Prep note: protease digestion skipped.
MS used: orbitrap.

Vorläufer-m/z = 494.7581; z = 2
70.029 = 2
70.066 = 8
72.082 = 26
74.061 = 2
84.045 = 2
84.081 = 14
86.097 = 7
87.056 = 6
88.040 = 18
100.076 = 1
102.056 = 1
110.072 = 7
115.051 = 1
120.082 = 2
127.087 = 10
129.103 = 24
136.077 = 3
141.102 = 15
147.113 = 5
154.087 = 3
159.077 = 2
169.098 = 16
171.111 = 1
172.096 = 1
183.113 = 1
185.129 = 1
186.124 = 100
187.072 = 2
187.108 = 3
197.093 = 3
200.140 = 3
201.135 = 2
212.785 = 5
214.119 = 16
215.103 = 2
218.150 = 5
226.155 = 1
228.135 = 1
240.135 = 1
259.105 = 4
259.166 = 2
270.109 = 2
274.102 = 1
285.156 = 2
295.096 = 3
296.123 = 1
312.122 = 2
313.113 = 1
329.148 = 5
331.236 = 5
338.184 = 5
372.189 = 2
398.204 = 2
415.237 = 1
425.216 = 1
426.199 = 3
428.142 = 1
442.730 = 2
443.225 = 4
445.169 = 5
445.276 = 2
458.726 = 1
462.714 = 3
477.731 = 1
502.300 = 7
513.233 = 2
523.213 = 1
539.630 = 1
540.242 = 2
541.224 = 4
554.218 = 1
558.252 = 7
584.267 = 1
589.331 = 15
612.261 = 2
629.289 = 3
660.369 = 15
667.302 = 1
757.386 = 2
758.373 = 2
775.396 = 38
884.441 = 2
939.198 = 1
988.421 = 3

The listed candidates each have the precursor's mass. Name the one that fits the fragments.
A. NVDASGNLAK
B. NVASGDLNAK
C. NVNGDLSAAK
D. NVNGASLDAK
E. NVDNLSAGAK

Answer: A

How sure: almost certain, 99%
Peak identities: 186.124 (a2) | 775.396 (y8) | 72.082 (imm. V) | 129.103 (y1-H2O) | 88.040 (imm. D) | 214.119 (b2) | 660.369 (y7) | 589.331 (y6) | 84.081 (imm. K-NH3) | 86.097 (imm. L/I) | 502.300 (y5) | 87.056 (a1) | 218.150 (y2) | 329.148 (b3) | 331.236 (y3) | 147.113 (y1) | 259.105 (internal SGN) | 187.108 (internal VD-CO) | 197.093 (b2-NH3) | 200.140 (y2-H2O) | 445.276 (y4) | 285.156 (internal GNL) | 757.386 (y8-H2O) | 312.122 (b3-NH3) | 187.072 (internal DA) | 159.077 (internal AS) | 215.103 (internal VD) | 372.189 (internal SGNL) | 758.373 (y8-NH3) | 228.135 (internal NL) | 274.102 (internal DAS) | 185.129 (internal LA)